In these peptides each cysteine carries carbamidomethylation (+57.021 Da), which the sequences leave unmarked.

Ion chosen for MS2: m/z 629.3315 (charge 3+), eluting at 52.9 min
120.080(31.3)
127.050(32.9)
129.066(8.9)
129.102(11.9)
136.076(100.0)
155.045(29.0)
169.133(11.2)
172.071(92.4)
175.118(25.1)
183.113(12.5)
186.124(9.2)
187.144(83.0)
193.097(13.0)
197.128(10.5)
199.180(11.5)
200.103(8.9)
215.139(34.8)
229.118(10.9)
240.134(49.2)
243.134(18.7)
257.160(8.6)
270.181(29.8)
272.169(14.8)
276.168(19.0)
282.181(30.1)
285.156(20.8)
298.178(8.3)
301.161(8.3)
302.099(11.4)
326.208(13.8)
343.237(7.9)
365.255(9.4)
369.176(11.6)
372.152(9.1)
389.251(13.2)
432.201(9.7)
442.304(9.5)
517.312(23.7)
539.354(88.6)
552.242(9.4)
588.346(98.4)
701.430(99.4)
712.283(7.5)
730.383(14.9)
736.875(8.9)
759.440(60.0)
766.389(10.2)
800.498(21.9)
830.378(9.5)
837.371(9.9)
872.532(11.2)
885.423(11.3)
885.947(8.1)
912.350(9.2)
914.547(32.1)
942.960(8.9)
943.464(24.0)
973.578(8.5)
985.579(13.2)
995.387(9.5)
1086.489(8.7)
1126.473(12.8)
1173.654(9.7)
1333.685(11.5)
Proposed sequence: IS[Formyl]VMGGEQAANVLAQITR, probability 20% or [Formyl]-ISVMGGEQAANVLAQITR, probability 20% or something unlisted, probability 60%
Annotation (top candidate): 175.118 y1 | 186.124 y3-18^2 | 229.118 b2 | 276.168 y2 | 285.156 internal ANV | 372.152 internal GGEQ | 389.251 y3 | 517.312 y4 | 588.346 y5 | 701.430 y6 | 800.498 y7 | 830.378 b8 | 914.547 y8 | 985.579 y9 | 1086.489 b11

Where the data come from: The study covers Legionella pneumophila subsp. pneumophila and Legionella pneumophila subsp. pneumophila str. Philadelphia 1. The proteins had been digested by trypsin. Tandem mass spectra were obtained on Orbitrap Exploris 240.